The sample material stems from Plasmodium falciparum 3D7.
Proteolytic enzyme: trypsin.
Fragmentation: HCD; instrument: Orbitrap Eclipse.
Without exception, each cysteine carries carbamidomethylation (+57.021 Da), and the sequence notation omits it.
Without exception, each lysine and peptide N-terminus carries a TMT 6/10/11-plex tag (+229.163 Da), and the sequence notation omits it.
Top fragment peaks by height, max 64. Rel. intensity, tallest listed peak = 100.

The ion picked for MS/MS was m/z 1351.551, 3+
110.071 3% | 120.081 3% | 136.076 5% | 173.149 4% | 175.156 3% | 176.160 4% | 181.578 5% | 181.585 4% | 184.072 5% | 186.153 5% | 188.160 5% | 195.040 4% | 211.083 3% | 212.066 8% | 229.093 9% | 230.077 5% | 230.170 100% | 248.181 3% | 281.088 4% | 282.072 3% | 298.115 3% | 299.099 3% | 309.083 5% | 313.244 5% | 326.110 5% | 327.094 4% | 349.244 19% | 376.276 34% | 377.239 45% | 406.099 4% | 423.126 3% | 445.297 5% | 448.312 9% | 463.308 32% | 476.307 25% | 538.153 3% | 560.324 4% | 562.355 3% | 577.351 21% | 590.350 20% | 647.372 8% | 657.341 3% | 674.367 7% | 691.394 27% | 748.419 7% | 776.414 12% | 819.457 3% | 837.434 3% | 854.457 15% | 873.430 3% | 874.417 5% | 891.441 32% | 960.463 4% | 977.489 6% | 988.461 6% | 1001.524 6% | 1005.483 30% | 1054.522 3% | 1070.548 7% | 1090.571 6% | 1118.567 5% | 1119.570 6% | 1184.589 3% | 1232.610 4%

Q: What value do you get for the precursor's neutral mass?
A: Taking the proton mass 1.00728 off the m/z and then multiplying by 3 gives 4051.631 Da.

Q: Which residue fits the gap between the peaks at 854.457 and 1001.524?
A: Measured gap 147.067 versus residue mass 147.068: a match to phenylalanine (F).

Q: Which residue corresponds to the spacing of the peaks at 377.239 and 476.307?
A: Taking the difference yields 99.068, in agreement with valine (V), residue mass 99.068.

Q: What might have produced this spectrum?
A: FVNGEDNINNNNNNDNNNDS[Phospho]DNNS[Phospho]FYNNSK
Confidence: secure

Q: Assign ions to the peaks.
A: 120.081: F immonium, 136.076: Y immonium, 229.093: internal NN, 230.077: internal DN, 230.170: intact tag, 349.244: a1, 376.276: y1, 377.239: b1, 445.297: y2-H2O, 448.312: a2, 463.308: y2, 476.307: b2, 560.324: y3-NH3, 562.355: a3, 577.351: y3, 590.350: b3, 647.372: b4, 674.367: y4-NH3, 691.394: y4, 748.419: a5, 776.414: b5, 837.434: y5-NH3, 854.457: y5, 873.430: b6-H2O, 874.417: b6-NH3, 891.441: b6, 977.489: a7, 988.461: b7-NH3, 1001.524: y6, 1005.483: b7, 1070.548: y7-H3PO4, 1090.571: a8, 1118.567: b8, 1119.570: b8 13C, 1184.589: y8-H3PO4, 1232.610: b9

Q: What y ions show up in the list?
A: y1, y2, y3, y4, y5 and y6.

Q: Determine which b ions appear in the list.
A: b1, b2, b3, b4, b5, b6, b7, b8 and b9.

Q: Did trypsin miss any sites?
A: It has none.